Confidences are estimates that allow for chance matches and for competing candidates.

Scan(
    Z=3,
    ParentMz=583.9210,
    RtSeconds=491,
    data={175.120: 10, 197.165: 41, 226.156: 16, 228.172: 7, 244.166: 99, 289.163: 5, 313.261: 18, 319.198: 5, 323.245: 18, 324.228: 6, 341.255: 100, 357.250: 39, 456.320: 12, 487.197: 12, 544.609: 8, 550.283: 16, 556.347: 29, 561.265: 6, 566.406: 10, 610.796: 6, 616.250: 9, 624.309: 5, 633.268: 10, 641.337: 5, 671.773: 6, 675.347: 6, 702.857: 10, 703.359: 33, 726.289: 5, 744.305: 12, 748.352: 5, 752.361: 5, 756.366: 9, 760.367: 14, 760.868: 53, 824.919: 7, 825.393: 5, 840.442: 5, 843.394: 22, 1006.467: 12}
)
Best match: PATGC[+57.0215]EQYSDQGHATK
Estimated confidence: high, 90%
Lower-ranked matches: none
Modified residues: carbamidomethylation on C5
Chemical formula: C71H108N22O28S
Mass error: -0.7 ppm
Intensity explained: 15%
Bonds covered: 7 of 15
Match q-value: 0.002
Order not fixed by the main ion series: P1-C5, Q11-H13, A14-K16
Interpreted peaks:
* 319.198 = y3
* 487.197 = b5
* 616.250 = b6
* 624.309 = y6-NH3
* 641.337 = y6
* 726.289 = b7-H2O
* 744.305 = b7
* 756.366 = y7
* 825.393 = y8-H2O
* 843.394 = y8
* 1006.467 = y9

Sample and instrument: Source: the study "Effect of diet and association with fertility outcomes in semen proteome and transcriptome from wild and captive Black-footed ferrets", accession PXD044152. The specimen is from Mustela nigripes. Recorded for this sample: material: semen (pooled by diet group); method: C18 nanoLC 60 min, Orbitrap Exploris 480, data-dependent acquisition. Digestion protease: trypsin.